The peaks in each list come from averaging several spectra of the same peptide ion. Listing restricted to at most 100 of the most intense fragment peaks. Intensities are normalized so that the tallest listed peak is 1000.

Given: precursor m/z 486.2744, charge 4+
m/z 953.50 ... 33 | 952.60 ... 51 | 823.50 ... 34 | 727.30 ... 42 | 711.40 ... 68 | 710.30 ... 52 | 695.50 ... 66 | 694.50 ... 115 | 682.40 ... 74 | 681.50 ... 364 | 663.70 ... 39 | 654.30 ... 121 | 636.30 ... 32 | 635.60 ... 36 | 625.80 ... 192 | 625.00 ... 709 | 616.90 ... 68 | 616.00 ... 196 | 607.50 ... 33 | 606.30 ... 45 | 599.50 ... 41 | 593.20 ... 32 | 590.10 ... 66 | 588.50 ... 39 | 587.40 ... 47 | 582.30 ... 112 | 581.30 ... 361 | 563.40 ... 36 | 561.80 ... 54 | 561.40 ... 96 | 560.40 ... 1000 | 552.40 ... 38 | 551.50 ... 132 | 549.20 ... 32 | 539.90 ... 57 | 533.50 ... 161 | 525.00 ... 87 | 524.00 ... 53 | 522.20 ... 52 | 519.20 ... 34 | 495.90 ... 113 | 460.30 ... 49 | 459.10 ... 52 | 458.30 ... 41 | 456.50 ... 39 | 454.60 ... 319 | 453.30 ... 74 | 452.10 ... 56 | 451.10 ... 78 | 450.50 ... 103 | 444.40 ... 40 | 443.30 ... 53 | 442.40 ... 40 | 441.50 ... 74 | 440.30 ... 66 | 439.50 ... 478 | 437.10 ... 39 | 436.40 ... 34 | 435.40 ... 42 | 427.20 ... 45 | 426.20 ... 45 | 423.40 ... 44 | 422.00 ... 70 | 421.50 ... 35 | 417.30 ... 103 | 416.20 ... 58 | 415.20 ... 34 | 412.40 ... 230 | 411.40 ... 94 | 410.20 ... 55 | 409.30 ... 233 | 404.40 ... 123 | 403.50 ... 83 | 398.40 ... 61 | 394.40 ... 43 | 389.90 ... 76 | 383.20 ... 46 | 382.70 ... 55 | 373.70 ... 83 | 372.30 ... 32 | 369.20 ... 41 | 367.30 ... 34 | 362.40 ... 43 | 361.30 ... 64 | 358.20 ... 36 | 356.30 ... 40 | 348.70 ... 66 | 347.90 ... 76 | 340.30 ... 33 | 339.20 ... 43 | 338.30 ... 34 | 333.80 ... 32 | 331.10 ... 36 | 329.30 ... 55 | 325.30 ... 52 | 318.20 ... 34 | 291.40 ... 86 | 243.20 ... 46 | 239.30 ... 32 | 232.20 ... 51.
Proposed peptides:
#1 THTLQIEEILELLPHR	near certain, 99%
Mods: none; Theoretical neutral mass: 1941.0684 Da; Source protein: 3-hydroxyacyl-[acyl-carrier-protein] dehydratase FabZ (fabZ, P0A6Q6); Protein's organism: Escherichia coli
Matched peaks:
- b2, 239.30
- b5^2+, 291.40
- y3, 409.30
- y3 isotope, 410.20
- b7^2+, 412.40
- y10^3+, 417.30
- y7^2+, 439.50
- b4, 453.30
- y11^3+, 454.60
- y8^2+, 495.90
- b9^2+, 533.50
- y9-H2O^2+, 551.50
- y9^2+, 560.40
- b5, 581.30
- b5 isotope, 582.30
- y10-H2O^2+, 616.00
- y10^2+, 625.00
- b11^2+, 654.30
- y11^2+, 681.50
- b6, 694.50
- b6 isotope, 695.50
- b7, 823.50
- b8, 952.60
- b8 isotope, 953.50

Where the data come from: The sample was prepared from Escherichia coli. Ion dissociation was performed by CID. Fragment tolerance: 0.5 m/z.